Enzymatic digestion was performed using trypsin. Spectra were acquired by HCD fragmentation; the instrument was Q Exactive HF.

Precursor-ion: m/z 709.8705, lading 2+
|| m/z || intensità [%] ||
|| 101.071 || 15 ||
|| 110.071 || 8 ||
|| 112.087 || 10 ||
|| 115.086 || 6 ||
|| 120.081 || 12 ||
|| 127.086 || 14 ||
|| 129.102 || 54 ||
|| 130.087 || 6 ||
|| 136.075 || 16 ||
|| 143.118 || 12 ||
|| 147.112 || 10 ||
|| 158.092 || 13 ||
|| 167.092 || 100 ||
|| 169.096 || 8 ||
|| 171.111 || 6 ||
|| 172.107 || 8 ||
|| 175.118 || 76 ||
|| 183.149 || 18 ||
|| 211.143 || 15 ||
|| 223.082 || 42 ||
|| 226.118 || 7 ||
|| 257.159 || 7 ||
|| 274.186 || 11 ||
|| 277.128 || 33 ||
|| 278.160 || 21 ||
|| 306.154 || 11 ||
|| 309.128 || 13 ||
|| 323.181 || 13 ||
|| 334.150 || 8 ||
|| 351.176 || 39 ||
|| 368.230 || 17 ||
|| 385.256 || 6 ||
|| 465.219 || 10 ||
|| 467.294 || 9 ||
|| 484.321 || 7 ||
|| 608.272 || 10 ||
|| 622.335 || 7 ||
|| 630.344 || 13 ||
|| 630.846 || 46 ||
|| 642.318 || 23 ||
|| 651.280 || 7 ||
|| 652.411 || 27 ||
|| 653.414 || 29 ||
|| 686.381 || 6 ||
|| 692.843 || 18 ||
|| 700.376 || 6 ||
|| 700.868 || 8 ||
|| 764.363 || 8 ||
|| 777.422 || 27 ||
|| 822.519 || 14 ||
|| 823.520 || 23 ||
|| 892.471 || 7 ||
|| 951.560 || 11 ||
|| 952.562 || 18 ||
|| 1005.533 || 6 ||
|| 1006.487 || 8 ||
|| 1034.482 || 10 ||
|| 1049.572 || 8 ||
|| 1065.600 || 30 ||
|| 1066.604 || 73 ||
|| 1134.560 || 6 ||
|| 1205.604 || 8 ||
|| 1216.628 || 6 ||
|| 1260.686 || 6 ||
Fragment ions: y1 (175.118), y3 (385.256), y7 (777.422), y9 (1005.533), y10 (1134.560), y11 (1205.604), b5 (642.318), b9 (1034.482), y1-NH3 (158.092), y3-NH3 (368.230), a9 (1006.487), prec-H2O²⁺ (700.868), R-NH3 immonium (112.087), Y immonium (136.075)
Matches:
  (+57.02)-RAELDAYSAPIR (fairly confident, 85%)
Modified residues: carbamidomethylation on the N-terminus | Chemical formula: C61H99N19O20 | Calculated mass: 1417.7314 Da | Precursor mass error: -3.5 ppm | Share of listed intensity explained: 21% | Bond coverage: 6 of 11 | Observed mass: 1417.726 Da